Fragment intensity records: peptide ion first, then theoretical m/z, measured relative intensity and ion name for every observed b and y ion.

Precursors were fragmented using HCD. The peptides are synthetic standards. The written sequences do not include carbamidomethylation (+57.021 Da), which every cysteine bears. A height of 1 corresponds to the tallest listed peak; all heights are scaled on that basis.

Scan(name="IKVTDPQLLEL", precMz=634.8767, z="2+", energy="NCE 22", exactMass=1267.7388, mz_array=np.array([132.1019, 242.1863, 261.1445, 341.2547, 374.2286, 391.7240, 442.3024, 448.2660, 487.3126, 504.8080, 557.3293, 569.3293, 615.3712, 712.4240, 782.4407, 827.4509, 895.5247, 928.4986, 1008.6088, 1027.5670, 1137.6514, 1155.6620]), intensity_array=np.array([0.10, 0.10, 0.24, 0.04, 0.14, 0.02, 0.08, 0.24, 0.04, 0.28, 0.35, 1.00, 0.01, 0.27, 0.13, 0.06, 0.37, 0.03, 0.59, 0.07, 0.18, 0.02]), ann=["y1", "b2", "y2", "b3", "y3", "b7^2+", "b4", "b8^2+", "y4", "b9^2+", "b5", "b10^2+", "y5", "y6", "b7", "y7", "b8", "y8", "b9", "y9", "b10", "y10"])

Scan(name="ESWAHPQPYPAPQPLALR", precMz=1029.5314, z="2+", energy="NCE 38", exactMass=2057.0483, mz_array=np.array([175.1190, 217.0819, 288.2030, 359.2401, 403.1612, 474.1983, 481.7927, 569.3770, 611.2573, 708.3100, 794.4883, 836.3686, 865.5254, 962.5782, 1096.4846, 1125.6415, 1222.6942, 1264.5746, 1350.7528, 1447.8057]), intensity_array=np.array([0.16, 0.04, 0.03, 0.06, 0.25, 0.11, 0.02, 0.20, 0.30, 0.03, 0.25, 0.08, 0.03, 0.51, 0.02, 0.08, 0.87, 0.03, 0.07, 1.00]), ann=["y1", "b2", "y2", "y3", "b3", "b4", "y9^2+", "y5", "b5", "b6", "y7", "b7", "y8", "y9", "b9", "y10", "y11", "b11", "y12", "y13"])

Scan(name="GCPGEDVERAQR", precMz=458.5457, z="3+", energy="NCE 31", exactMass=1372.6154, mz_array=np.array([175.1190, 218.0594, 379.7170, 437.2305, 501.7518, 530.2625, 578.7889]), intensity_array=np.array([0.02, 0.08, 0.06, 0.04, 0.02, 0.13, 1.00]), ann=["y1", "b2", "y6^2+", "y7^2+", "y8^2+", "y9^2+", "y10^2+"])

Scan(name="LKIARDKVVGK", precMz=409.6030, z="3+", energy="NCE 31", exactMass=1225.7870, mz_array=np.array([147.1128, 204.1343, 242.1863, 303.2027, 355.2704, 402.2711, 413.2689, 436.7693, 462.8031, 493.3113, 530.3661, 540.8480, 557.3588, 872.5312, 985.6153]), intensity_array=np.array([0.15, 0.22, 0.08, 0.10, 0.02, 0.02, 0.01, 0.15, 0.03, 1.00, 0.02, 0.01, 0.55, 0.01, 0.01]), ann=["y1", "y2", "b2", "y3", "b3", "y4", "b7^2+", "y8^2+", "b8^2+", "y9^2+", "y5", "b10^2+", "y10^2+", "y8", "y9"])

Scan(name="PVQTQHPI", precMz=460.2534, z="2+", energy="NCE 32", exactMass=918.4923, mz_array=np.array([132.1019, 197.1284, 229.1547, 325.1870, 346.1797, 366.2136, 426.2347, 494.2722, 554.2933, 595.3198, 691.3522, 723.3784, 822.4468]), intensity_array=np.array([0.16, 0.40, 1.00, 0.21, 0.06, 0.26, 0.06, 0.04, 0.10, 0.18, 0.21, 0.34, 0.29]), ann=["y1", "b2", "y2", "b3", "b6^2+", "y3", "b4", "y4", "b5", "y5", "b6", "y6", "y7"])

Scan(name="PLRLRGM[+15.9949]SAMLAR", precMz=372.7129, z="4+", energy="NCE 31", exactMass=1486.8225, mz_array=np.array([175.1190, 180.1237, 211.1441, 231.8221, 245.6440, 246.1561, 280.8339, 309.8446, 318.7188, 347.2296, 359.2401, 420.7473, 464.2633, 490.2806, 499.7818, 561.3177, 565.3021]), intensity_array=np.array([0.60, 0.05, 0.02, 0.02, 0.02, 0.72, 0.21, 0.16, 0.02, 0.03, 1.00, 0.18, 0.67, 0.55, 0.50, 0.03, 0.15]), ann=["y1", "y3^2+", "b2", "b6^3+", "y4^2+", "y2", "b7^3+", "b8^3+", "b5^2+", "b6^2+", "y3", "b7^2+", "b8^2+", "y4", "b9^2+", "y5", "b10^2+"])

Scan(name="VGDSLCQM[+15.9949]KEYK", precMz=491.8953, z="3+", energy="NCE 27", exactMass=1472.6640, mz_array=np.array([147.1128, 157.0972, 272.1241, 310.1761, 439.2187, 501.7228, 558.2648, 567.3137, 601.7808, 659.2943, 687.8051, 714.3491, 842.4077, 1002.4383]), intensity_array=np.array([0.03, 0.07, 0.02, 0.10, 0.01, 0.05, 0.05, 0.01, 0.17, 0.26, 1.00, 0.01, 0.02, 0.04]), ann=["y1", "b2", "b3", "y2", "y3", "y7^2+", "y8^2+", "y4", "y9^2+", "y10^2+", "y11^2+", "y5", "y6", "y7"])

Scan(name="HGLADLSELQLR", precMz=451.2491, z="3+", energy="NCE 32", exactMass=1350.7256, mz_array=np.array([175.1190, 195.0876, 265.1765, 288.2030, 308.1717, 347.6796, 379.2088, 416.2616, 494.2358, 529.3456, 579.3299, 589.3142, 607.3198, 658.3882, 694.3519, 745.4203, 823.3945]), intensity_array=np.array([0.22, 0.17, 0.04, 0.22, 0.14, 0.03, 0.17, 0.47, 1.00, 0.76, 0.11, 0.04, 0.29, 0.45, 0.06, 0.35, 0.09]), ann=["y1", "b2", "y4^2+", "y2", "b3", "b7^2+", "b4", "y3", "b5", "y4", "y10^2+", "b11^2+", "b6", "y5", "b7", "y6", "b8"])